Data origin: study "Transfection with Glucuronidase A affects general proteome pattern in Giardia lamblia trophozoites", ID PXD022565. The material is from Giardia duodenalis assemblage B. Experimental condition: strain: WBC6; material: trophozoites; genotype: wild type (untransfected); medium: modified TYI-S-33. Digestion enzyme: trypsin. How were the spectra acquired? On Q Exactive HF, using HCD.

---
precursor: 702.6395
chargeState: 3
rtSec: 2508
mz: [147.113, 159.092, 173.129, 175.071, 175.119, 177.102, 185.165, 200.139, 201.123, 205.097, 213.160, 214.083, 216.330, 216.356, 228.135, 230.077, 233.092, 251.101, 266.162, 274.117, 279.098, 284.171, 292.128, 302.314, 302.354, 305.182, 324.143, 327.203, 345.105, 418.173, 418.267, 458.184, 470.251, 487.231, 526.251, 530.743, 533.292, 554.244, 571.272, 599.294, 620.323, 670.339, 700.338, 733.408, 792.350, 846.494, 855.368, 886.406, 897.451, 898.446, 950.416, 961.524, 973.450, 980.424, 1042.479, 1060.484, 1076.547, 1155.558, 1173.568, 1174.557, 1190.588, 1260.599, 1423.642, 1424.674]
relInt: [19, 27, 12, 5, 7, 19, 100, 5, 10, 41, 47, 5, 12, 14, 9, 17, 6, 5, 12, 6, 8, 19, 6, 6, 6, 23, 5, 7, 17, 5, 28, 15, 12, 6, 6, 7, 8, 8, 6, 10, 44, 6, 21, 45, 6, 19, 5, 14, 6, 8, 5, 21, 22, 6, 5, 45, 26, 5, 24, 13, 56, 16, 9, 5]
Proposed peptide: FGSSGSC(+57.02)YSLSSWTEWHK - very high
PTMs: carbamidomethylation on C7 | Formula: C94H128N24O30S | Intensity explained: 33% | Bond coverage: 12 of 17 | Protein: 4-alpha-glucanotransferase/ amylo-alpha-1/6-glucosidase (QR46_0161, A0A132P0Q4) | Protein's organism: Giardia duodenalis | Residues the ladder does not order: F1-G2, S4-S6, C7-Y8, S12-W13
Fragment annotation: 147.11: y1+; 159.09: immonium W; 177.10: a2+; 205.10: b2+; 266.16: y2-H2O+; 274.12: b3-H2O+; 284.17: y2+; 292.13: b3+; 418.17: b5-H2O+; 470.25: y3+; 487.23: y7++; 530.74: y8++; 599.29: y4+; 700.34: y5+; 792.35: y12++; 855.37: y14-H2O++; 973.45: y7+; 1042.48: y8-H2O+; 1060.48: y8+; 1155.56: y9-H2O+; 1173.57: y9+; 1260.60: y10+
Further peaks fit a co-eluting peptide: VLNDDLLSDIGTK/2 at m/z 701.87, with 213.16: b2+; 305.18: y3+; 327.20: b3+; 418.27: y4+; 533.29: y5+; 620.32: y6+; 670.34: b6+; 733.41: y7+; 846.49: y8+; 961.52: y9+; 1076.55: y10+; 1190.59: y11+